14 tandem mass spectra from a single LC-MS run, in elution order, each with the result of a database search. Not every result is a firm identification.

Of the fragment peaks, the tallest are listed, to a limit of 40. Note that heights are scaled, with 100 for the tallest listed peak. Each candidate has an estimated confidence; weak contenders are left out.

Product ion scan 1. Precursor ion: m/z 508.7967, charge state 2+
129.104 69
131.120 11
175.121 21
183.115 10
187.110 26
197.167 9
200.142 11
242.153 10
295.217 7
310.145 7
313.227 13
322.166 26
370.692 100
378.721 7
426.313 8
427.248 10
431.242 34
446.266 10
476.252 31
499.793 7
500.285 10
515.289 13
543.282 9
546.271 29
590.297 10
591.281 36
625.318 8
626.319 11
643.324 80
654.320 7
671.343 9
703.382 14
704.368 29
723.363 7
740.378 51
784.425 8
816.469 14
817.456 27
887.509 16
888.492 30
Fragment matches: y1 at 175.121, b2-NH3 at 183.115, b2 at 200.142, b3-H2O at 295.217, b3 at 313.227, b4 at 426.313, y4 at 476.252, parent-H2O++ at 499.793, parent-NH3++ at 500.285, y5 at 591.281, y6 at 704.368, y7 at 817.456, y8 at 888.492
Sequences that fit:
- KAILN(+0.98)TAER (prob. 98%)
Modified residues: deamidation on N5
Formula: C43H77N13O15
Monoisotopic mass: 1015.5662 Da
Mass error: +12.4 ppm
Share of listed intensity explained: 28%

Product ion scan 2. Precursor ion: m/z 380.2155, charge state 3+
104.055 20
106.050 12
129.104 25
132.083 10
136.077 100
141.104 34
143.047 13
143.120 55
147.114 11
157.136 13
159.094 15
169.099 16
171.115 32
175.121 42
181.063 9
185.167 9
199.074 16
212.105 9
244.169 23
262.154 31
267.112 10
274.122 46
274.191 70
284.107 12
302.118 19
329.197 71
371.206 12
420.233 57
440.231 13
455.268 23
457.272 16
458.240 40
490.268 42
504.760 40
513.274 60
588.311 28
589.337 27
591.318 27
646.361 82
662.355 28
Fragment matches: nothing assigned
Sequences that fit: none found

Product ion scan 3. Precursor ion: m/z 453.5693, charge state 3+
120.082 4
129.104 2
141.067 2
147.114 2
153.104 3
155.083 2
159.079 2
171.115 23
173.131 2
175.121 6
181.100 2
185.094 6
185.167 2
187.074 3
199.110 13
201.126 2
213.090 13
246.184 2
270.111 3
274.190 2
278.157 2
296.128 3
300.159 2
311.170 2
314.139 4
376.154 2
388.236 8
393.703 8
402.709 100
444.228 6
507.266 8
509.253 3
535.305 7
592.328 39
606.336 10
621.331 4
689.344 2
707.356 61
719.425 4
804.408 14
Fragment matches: y1-H2O at 129.104, y1 at 147.114, y2 at 246.184, y5++ at 311.170, b5 at 509.253, y5 at 621.331
Sequences that fit:
- QHATAIDPYDVK at M+1 (prob. 45%)

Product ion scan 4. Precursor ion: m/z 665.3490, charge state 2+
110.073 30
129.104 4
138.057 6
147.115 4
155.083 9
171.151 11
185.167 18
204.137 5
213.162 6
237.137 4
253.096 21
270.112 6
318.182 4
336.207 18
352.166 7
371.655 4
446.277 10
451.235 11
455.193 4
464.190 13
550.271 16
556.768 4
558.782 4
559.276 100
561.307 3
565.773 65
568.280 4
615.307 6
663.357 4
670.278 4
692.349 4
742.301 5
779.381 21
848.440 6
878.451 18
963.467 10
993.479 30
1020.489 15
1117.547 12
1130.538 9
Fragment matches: immonium H at 110.073, a2 at 171.151, internal VH at 237.137, internal HD at 253.096, b3 at 336.207, internal VHD at 352.166, y4 at 446.277, b4 at 451.235, y10-H2O++ at 556.768, y5 at 561.307, y10++ at 565.773, y11++ at 615.307, y6 at 692.349, y7 at 779.381, y8 at 878.451, y9 at 993.479, y10 at 1130.538
Sequences that fit:
- VVHDVSMDLTGR at M+1 (prob. 99%)
Modified residues: none
Formula: C55H93N17O19S
Monoisotopic mass: 1327.6554 Da
Share of listed intensity explained: 51%

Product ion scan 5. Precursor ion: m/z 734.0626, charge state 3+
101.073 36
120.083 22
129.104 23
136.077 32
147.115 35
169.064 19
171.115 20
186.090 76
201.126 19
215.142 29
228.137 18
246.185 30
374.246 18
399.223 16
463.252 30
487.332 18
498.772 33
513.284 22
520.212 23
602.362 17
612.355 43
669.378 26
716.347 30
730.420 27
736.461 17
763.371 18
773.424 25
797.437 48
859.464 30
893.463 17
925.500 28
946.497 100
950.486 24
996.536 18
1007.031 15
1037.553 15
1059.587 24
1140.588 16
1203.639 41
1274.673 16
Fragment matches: immonium Q at 101.073, y1-H2O at 129.104, y1 at 147.115, internal GQ at 186.090, internal SL at 201.126, internal LN at 228.137, y2 at 246.185, y3 at 374.246, b7++ at 399.223, b8++ at 463.252, y4 at 487.332, b9++ at 498.772, b4 at 513.284, y5 at 602.362, b5 at 612.355, b6 at 669.378, y6 at 730.420, b7 at 797.437, y7 at 859.464, b8 at 925.500, y8 at 946.497, b9 at 996.536, y9 at 1059.587, b11 at 1140.588, y11 at 1203.639, y12 at 1274.673
Sequences that fit:
- ERLNVGQQAGSLSEQDLQVK at M+1 (prob. 99%)
Modified residues: none
Formula: C91H155N29O34
Monoisotopic mass: 2198.1291 Da
Share of listed intensity explained: 72%

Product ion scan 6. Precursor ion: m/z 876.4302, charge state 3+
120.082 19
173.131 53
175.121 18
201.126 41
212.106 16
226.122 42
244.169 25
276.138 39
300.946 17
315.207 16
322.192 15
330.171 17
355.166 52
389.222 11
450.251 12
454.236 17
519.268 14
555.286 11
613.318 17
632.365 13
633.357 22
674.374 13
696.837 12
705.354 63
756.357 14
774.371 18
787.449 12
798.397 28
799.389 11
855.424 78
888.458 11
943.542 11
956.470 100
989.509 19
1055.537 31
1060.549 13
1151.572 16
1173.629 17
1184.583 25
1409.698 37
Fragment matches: immonium F at 120.082, a2 at 173.131, y1 at 175.121, b2 at 201.126, internal PQ at 226.122, internal QF at 276.138, y2 at 322.192, b3 at 330.171, internal PQE at 355.166, y3 at 450.251, internal PQEV at 454.236, y9-H2O++ at 519.268, internal PQEVT at 555.286, y4 at 613.318, y12-NH3++ at 696.837, y12++ at 705.354, b8-H2O at 756.357, b8 at 774.371, y6 at 798.397, y7 at 855.424, y8 at 956.470, y9 at 1055.537, y10 at 1184.583, y12 at 1409.698
Sequences that fit:
- TVEATSNAVDQTPQEVTGGQYQFR at M+1 (prob. 98%)
Modified residues: none
Formula: C111H172N32O42
Monoisotopic mass: 2625.2307 Da
Share of listed intensity explained: 76%

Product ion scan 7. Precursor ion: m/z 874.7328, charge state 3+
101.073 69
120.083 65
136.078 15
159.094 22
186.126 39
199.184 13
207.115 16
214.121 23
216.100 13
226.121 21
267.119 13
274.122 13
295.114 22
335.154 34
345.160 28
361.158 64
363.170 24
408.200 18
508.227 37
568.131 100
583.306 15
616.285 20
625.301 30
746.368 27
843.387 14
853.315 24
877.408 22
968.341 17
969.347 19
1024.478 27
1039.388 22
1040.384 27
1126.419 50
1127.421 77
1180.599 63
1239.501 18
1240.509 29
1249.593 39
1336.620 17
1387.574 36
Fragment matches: immonium Q at 101.073, immonium F at 120.083, immonium Y at 136.078, immonium W at 159.094, a2 at 207.115, b3-H2O at 345.160, b3 at 363.170, y5 at 583.306, y10++ at 625.301, y6 at 746.368, y7 at 877.408, y8 at 1024.478, y10 at 1249.593, y11 at 1336.620
Sequences that fit:
- FSQWSWNYGQSPQFMYNNHAK at M+2 (prob. 80%)

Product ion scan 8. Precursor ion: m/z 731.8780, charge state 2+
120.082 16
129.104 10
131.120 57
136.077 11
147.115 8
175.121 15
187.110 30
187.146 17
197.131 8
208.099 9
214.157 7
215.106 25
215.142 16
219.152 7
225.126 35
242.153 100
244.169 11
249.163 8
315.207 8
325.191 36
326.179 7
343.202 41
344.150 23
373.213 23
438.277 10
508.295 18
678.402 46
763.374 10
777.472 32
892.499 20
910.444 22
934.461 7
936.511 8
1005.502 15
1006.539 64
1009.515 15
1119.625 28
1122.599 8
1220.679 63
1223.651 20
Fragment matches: immonium F at 120.082, y1-H2O at 129.104, y1 at 147.115, a2 at 187.110, b2 at 215.106, y2 at 244.169, y3 at 315.207, b3 at 344.150, y8 at 934.461, y9 at 1005.502
Sequences that fit:
- DVEIADEFVEAPK at M+1 (prob. 80%)

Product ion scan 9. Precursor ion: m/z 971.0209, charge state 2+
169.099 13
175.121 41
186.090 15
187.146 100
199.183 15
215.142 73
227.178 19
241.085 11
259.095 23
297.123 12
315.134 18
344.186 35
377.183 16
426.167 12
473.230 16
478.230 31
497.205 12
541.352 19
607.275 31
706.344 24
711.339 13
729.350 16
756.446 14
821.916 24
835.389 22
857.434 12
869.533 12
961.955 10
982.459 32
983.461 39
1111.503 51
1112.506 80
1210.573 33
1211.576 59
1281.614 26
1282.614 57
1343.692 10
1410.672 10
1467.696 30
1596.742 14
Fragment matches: y1 at 175.121, a2 at 199.183, b2 at 227.178, y5 at 541.352, y13-NH3++ at 729.350, y7 at 756.446, y15++ at 821.916, y16++ at 857.434, y8 at 869.533, y12 at 1343.692
Sequences that fit:
- IIAPAMNDNMLTNPAVVR at M+1 (prob. 90%)
Modified residues: none
Formula: C83H142N24O25S2
Monoisotopic mass: 1939.0019 Da
Share of listed intensity explained: 17%

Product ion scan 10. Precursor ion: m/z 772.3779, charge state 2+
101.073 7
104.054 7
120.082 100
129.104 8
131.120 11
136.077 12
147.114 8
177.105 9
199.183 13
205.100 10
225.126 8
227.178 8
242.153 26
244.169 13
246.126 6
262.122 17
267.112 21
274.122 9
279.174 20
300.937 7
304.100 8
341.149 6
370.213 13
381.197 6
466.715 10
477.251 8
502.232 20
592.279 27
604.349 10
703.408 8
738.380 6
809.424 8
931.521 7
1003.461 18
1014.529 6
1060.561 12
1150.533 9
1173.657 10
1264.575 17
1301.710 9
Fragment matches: immonium F at 120.082, internal FG-CO at 177.105, internal FG at 205.100, internal FGG at 262.122, b2 at 267.112, y2 at 279.174, internal PEN at 341.149, b8++ at 466.715, b4 at 477.251, b9++ at 502.232, b5 at 592.279, b9 at 1003.461, b10 at 1150.533, b12 at 1264.575
Sequences that fit:
- HEPIDPENAFGGFI at M+1 (prob. 99%)
Modified residues: none
Formula: C71H99N17O22
Monoisotopic mass: 1541.7151 Da
Share of listed intensity explained: 54%

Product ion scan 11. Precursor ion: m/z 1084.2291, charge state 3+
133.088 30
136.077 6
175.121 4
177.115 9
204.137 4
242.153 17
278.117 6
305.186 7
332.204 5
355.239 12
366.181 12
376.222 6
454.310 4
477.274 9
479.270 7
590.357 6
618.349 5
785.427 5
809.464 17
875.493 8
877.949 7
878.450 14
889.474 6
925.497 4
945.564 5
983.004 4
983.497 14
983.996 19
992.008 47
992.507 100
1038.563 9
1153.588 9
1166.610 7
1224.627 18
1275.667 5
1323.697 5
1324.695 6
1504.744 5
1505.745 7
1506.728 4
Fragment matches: immonium Y at 136.077, y2 at 204.137, b2 at 242.153, y3 at 305.186, b3 at 355.239, y4 at 376.222, b4 at 454.310, y5 at 477.274, y6 at 590.357, y9 at 875.493, y10 at 1038.563, y11 at 1153.588, y12 at 1224.627, y13 at 1323.697, y13 isotope at 1324.695
Sequences that fit:
- LQLVFDKTPFYAEMGGQVADYGEVLTATGK at M+2 (prob. 90%)
Modified residues: none
Formula: C148H226N34O46S
Monoisotopic mass: 3247.6111 Da
Share of listed intensity explained: 27%

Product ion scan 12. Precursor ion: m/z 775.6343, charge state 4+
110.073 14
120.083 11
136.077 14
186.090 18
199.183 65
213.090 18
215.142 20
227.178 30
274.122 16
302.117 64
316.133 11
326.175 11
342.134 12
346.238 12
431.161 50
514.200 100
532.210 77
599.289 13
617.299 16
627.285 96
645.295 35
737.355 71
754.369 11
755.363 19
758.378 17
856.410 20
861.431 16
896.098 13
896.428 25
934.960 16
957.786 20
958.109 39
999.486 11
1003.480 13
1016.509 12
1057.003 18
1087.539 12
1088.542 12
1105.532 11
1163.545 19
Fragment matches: immonium H at 110.073, immonium F at 120.083, immonium Y at 136.077, a2 at 199.183, b2 at 227.178, y7-H2O at 737.355, y7 at 755.363, y8 at 856.410, y23+++ at 896.098, y23+++ isotope at 896.428, y25+++ at 957.786, y9 at 1003.480, y20++ at 1163.545
Sequences that fit:
- ILGQFNVADDDIREEIEHFTGYGMTAR at M+2 (prob. 55%)

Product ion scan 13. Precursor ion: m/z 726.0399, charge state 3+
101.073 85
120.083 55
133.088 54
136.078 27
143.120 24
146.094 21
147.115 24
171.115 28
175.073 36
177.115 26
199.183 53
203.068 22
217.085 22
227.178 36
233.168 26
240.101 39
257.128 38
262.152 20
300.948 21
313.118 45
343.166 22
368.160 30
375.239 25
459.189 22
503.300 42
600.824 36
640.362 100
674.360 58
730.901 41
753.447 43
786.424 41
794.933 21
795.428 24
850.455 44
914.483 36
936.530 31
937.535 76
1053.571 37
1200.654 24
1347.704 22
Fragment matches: immonium Q at 101.073, immonium F at 120.083, a2 at 175.073, b2 at 203.068, internal QQ at 257.128, y2 at 262.152, b3-H2O at 313.118, y3 at 375.239, b4 at 459.189, y4 at 503.300, y9++ at 600.824, y5 at 640.362, y10++ at 674.360, y11++ at 730.901, y6 at 753.447, y12-NH3++ at 786.424, y12++ at 794.933, y12++ isotope at 795.428, y13-NH3++ at 850.455, y14-NH3++ at 914.483, y8 at 1053.571, y10 at 1347.704
Sequences that fit:
- DSQQQQLFFNWLHQLSR at M+1 (prob. 99%)
Modified residues: none
Formula: C98H143N29O28
Monoisotopic mass: 2174.0657 Da
Share of listed intensity explained: 60%

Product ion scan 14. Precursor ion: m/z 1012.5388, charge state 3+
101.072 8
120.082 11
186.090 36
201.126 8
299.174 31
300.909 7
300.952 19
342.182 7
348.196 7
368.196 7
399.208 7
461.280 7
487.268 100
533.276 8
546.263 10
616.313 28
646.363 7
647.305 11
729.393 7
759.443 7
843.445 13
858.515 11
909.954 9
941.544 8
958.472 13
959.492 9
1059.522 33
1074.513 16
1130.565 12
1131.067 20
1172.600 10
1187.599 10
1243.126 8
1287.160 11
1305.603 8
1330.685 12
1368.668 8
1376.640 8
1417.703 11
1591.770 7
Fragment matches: immonium Q at 101.072, immonium F at 120.082, internal GQ at 186.090, internal SI at 201.126, b3 at 299.174, internal SIF at 348.196, b4-H2O at 368.196, internal SIFL at 461.280, y4 at 487.268, internal PATFE at 546.263, y5 at 616.313, b6 at 646.363, y6 at 729.393, b7 at 759.443, y7 at 843.445, b8 at 858.515, b9-H2O at 941.544, y8 at 958.472, y9 at 1059.522, y10 at 1172.600, y12 at 1330.685, y13 at 1417.703
Sequences that fit:
- IGQSIFLVTPATFEISGTLTDNLEPNTR at M+1 (prob. 90%)
Modified residues: none
Formula: C135H216N34O45
Monoisotopic mass: 3033.5659 Da
Share of listed intensity explained: 67%

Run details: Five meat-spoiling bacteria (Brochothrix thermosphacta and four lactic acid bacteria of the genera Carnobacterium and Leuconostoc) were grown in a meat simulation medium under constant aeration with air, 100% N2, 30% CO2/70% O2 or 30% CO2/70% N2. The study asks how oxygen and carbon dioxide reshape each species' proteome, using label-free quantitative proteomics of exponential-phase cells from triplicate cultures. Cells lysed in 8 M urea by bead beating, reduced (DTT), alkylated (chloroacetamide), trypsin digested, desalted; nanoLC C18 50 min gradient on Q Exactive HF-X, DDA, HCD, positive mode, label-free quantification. Sample conditions: material: bacterial cells; medium: meat simulation medium; time: exponential growth phase. Digest: trypsin. Recorded with HCD fragmentation (instrument: Q Exactive HF-X).